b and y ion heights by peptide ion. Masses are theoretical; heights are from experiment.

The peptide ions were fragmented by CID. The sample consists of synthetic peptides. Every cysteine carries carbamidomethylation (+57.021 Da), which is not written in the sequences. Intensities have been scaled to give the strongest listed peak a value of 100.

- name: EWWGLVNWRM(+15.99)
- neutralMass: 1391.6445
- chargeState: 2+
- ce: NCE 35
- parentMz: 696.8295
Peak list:
316.129 ... 7 <b2>
322.154 ... 13 <y2>
361.176 ... 1 <y5²⁺>
446.229 ... 1 <y7²⁺>
502.208 ... 4 <b3>
508.234 ... 26 <y3>
539.269 ... 44 <y8²⁺>
559.230 ... 5 <b4>
614.307 ... 3 <b9²⁺>
622.277 ... 100 <y4>
632.308 ... 3 <y9²⁺>
672.314 ... 17 <b5>
721.345 ... 65 <y5>
771.382 ... 23 <b6>
834.429 ... 12 <y6>
885.425 ... 6 <b7>
891.451 ... 38 <y7>
1071.505 ... 6 <b8>
1077.530 ... 22 <y8>
1227.606 ... 8 <b9>
1263.609 ... 1 <y9>
END

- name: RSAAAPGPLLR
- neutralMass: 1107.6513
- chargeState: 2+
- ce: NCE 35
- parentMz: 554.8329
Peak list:
175.119 ... 40 <y1>
229.130 ... 1 <b5²⁺>
244.140 ... 5 <b2>
277.656 ... 1 <b6²⁺>
278.184 ... 1 <y5²⁺>
288.203 ... 5 <y2>
306.167 ... 3 <b7²⁺>
315.178 ... 6 <b3>
326.711 ... 5 <y6²⁺>
354.693 ... 15 <b8²⁺>
362.229 ... 1 <y7²⁺>
386.215 ... 12 <b4>
401.287 ... 2 <y3>
411.235 ... 8 <b9²⁺>
457.252 ... 71 <b5>
467.777 ... 4 <b10²⁺>
476.782 ... 1 <y10²⁺>
498.340 ... 11 <y4>
611.326 ... 60 <b7>
652.414 ... 69 <y6>
708.379 ... 3 <b8>
723.451 ... 24 <y7>
794.488 ... 26 <y8>
821.463 ... 70 <b9>
865.525 ... 36 <y9>
934.547 ... 100 <b10>
952.557 ... 95 <y10>
END

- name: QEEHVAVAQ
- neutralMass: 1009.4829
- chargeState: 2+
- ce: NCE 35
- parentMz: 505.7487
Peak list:
147.076 ... 20 <y1>
218.114 ... 88 <y2>
258.108 ... 3 <b2>
312.143 ... 2 <b5²⁺>
317.182 ... 17 <y3>
347.661 ... 1 <b6²⁺>
377.198 ... 1 <y7²⁺>
387.151 ... 1 <b3>
388.219 ... 24 <y4>
397.196 ... 7 <b7²⁺>
432.714 ... 22 <b8²⁺>
441.719 ... 34 <y8²⁺>
487.287 ... 10 <y5>
524.210 ... 3 <b4>
623.278 ... 22 <b5>
624.346 ... 8 <y6>
694.315 ... 21 <b6>
753.389 ... 6 <y7>
793.384 ... 100 <b7>
864.421 ... 86 <b8>
882.432 ... 1 <y8>
END

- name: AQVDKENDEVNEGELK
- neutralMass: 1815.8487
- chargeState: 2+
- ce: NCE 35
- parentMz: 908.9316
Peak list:
260.197 ... 5 <y2>
299.171 ... 3 <b3>
389.239 ... 2 <y3>
414.198 ... 9 <b4>
446.261 ... 25 <y4>
450.707 ... 1 <b8²⁺>
459.232 ... 1 <y8²⁺>
515.228 ... 1 <b9²⁺>
542.293 ... 7 <b5>
575.304 ... 14 <y5>
621.784 ... 2 <b11²⁺>
638.289 ... 1 <y11²⁺>
671.336 ... 25 <b6>
686.305 ... 5 <b12²⁺>
689.346 ... 48 <y6>
702.336 ... 53 <y12²⁺>
714.815 ... 3 <b13²⁺>
759.850 ... 41 <y13²⁺>
779.337 ... 6 <b14²⁺>
785.379 ... 14 <b7>
788.415 ... 31 <y7>
809.384 ... 77 <y14²⁺>
835.879 ... 4 <b15²⁺>
873.413 ... 9 <y15²⁺>
900.406 ... 100 <b8>
917.457 ... 58 <y8>
1029.448 ... 16 <b9>
1032.484 ... 25 <y9>
1128.517 ... 28 <b10>
1146.527 ... 70 <y10>
1242.560 ... 12 <b11>
1275.570 ... 71 <y11>
1371.602 ... 20 <b12>
1403.665 ... 23 <y12>
1428.624 ... 4 <b13>
1518.692 ... 23 <y13>
1557.666 ... 24 <b14>
1617.760 ... 11 <y14>
1670.750 ... 9 <b15>
END

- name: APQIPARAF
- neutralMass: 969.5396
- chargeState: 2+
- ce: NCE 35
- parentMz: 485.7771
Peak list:
166.086 ... 1 <y1>
169.097 ... 3 <b2>
237.123 ... 1 <y2>
281.161 ... 11 <y5²⁺>
297.156 ... 9 <b3>
337.703 ... 1 <y6²⁺>
367.719 ... 1 <b7²⁺>
393.224 ... 19 <y3>
401.732 ... 6 <y7²⁺>
403.238 ... 5 <b8²⁺>
410.240 ... 43 <b4>
450.259 ... 33 <y8²⁺>
464.262 ... 3 <y4>
507.293 ... 1 <b5>
561.314 ... 100 <y5>
578.330 ... 1 <b6>
674.398 ... 17 <y6>
734.431 ... 1 <b7>
802.457 ... 10 <y7>
805.468 ... 2 <b8>
899.510 ... 1 <y8>
END

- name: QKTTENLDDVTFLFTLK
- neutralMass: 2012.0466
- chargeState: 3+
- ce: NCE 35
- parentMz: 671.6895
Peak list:
230.132 ... 1 <b4²⁺>
257.161 ... 1 <b2>
260.197 ... 2 <y2>
311.202 ... 1 <y5²⁺>
351.674 ... 1 <b6²⁺>
358.208 ... 2 <b3>
361.245 ... 13 <y3>
384.736 ... 2 <y6²⁺>
408.217 ... 5 <b7²⁺>
435.260 ... 10 <y7²⁺>
459.256 ... 3 <b4>
465.730 ... 10 <b8²⁺>
484.794 ... 4 <y8²⁺>
508.313 ... 40 <y4>
523.243 ... 23 <b9²⁺>
542.308 ... 5 <y9²⁺>
572.778 ... 26 <b10²⁺>
588.299 ... 4 <b5>
621.397 ... 28 <y5>
623.302 ... 30 <b11²⁺>
656.363 ... 6 <y11²⁺>
696.836 ... 6 <b12²⁺>
702.342 ... 3 <b6>
713.385 ... 3 <y12²⁺>
753.378 ... 26 <b13²⁺>
768.465 ... 53 <y6>
815.426 ... 4 <b7>
826.912 ... 14 <b14²⁺>
828.430 ... 4 <y14²⁺>
869.513 ... 100 <y7>
877.436 ... 8 <b15²⁺>
878.954 ... 3 <y15²⁺>
930.453 ... 4 <b8>
933.978 ... 2 <b16²⁺>
943.001 ... 1 <y16²⁺>
968.582 ... 11 <y8>
1045.480 ... 6 <b9>
1083.609 ... 13 <y9>
1144.548 ... 5 <b10>
1198.635 ... 11 <y10>
1245.596 ... 1 <b11>
1311.719 ... 1 <y11>
1392.664 ... 1 <b12>
1425.762 ... 1 <y12>
1505.748 ... 1 <b13>
END

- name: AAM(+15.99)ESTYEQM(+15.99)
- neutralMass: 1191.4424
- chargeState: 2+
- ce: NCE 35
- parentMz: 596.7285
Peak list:
290.117 ... 7 <b3>
294.112 ... 39 <y2>
419.159 ... 32 <b4>
423.154 ... 67 <y3>
506.192 ... 54 <b5>
586.218 ... 100 <y4>
607.239 ... 31 <b6>
687.265 ... 74 <y5>
770.303 ... 81 <b7>
774.297 ... 60 <y6>
899.345 ... 88 <b8>
903.340 ... 29 <y7>
1027.404 ... 98 <b9>
END

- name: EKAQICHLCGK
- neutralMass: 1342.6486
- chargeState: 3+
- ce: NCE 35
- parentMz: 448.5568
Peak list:
147.113 ... 1 <y1>
165.095 ... 1 <b3²⁺>
204.134 ... 2 <y2>
229.124 ... 1 <b4²⁺>
239.128 ... 1 <y4²⁺>
258.145 ... 1 <b2>
285.666 ... 1 <b5²⁺>
307.658 ... 11 <y5²⁺>
329.182 ... 1 <b3>
364.165 ... 11 <y3>
387.673 ... 19 <y6²⁺>
434.211 ... 2 <b7²⁺>
444.215 ... 26 <y7²⁺>
457.241 ... 1 <b4>
477.249 ... 17 <y4>
490.753 ... 2 <b8²⁺>
508.244 ... 19 <y8²⁺>
543.763 ... 100 <y9²⁺>
570.325 ... 2 <b5>
570.768 ... 2 <b9²⁺>
599.279 ... 25 <b10²⁺>
607.810 ... 4 <y10²⁺>
614.308 ... 25 <y5>
730.355 ... 1 <b6>
774.339 ... 5 <y6>
867.414 ... 1 <b7>
887.423 ... 3 <y7>
980.498 ... 1 <b8>
1015.481 ... 1 <y8>
END

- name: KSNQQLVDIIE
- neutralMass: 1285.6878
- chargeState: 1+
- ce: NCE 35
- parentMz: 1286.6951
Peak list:
374.229 ... 1 <y3>
458.236 ... 2 <b4>
489.255 ... 1 <y4>
586.294 ... 4 <b5>
588.324 ... 1 <y5>
699.378 ... 10 <b6>
701.408 ... 1 <y6>
798.447 ... 33 <b7>
829.467 ... 1 <y7>
913.474 ... 53 <b8>
957.525 ... 1 <y8>
1026.558 ... 68 <b9>
1071.568 ... 1 <y9>
1139.642 ... 100 <b10>
1158.600 ... 1 <y10>
END

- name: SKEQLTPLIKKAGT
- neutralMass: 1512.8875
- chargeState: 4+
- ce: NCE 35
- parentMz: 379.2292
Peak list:
120.066 ... 4 <y1>
168.776 ... 1 <y5³⁺>
173.092 ... 1 <b3²⁺>
177.087 ... 1 <y2>
216.134 ... 6 <b2>
237.121 ... 3 <b4²⁺>
244.166 ... 1 <y7³⁺>
248.124 ... 1 <y3>
276.516 ... 7 <y8³⁺>
293.663 ... 7 <b5²⁺>
309.203 ... 2 <y6²⁺>
310.199 ... 5 <y9³⁺>
344.187 ... 11 <b6²⁺>
345.177 ... 5 <b3>
347.894 ... 6 <y10³⁺>
376.219 ... 1 <y4>
390.580 ... 1 <y11³⁺>
392.714 ... 1 <b7²⁺>
414.271 ... 62 <y8²⁺>
422.931 ... 1 <b11³⁺>
433.594 ... 5 <y12³⁺>
446.610 ... 1 <b12³⁺>
464.795 ... 100 <y9²⁺>
473.235 ... 9 <b4>
476.292 ... 20 <y13³⁺>
504.314 ... 2 <y5>
521.337 ... 27 <y10²⁺>
585.366 ... 1 <y11²⁺>
586.320 ... 2 <b5>
617.398 ... 2 <y6>
649.888 ... 1 <y12²⁺>
669.411 ... 1 <b12²⁺>
687.367 ... 2 <b6>
730.482 ... 1 <y7>
784.420 ... 1 <b7>
827.535 ... 1 <y8>
928.583 ... 1 <y9>
END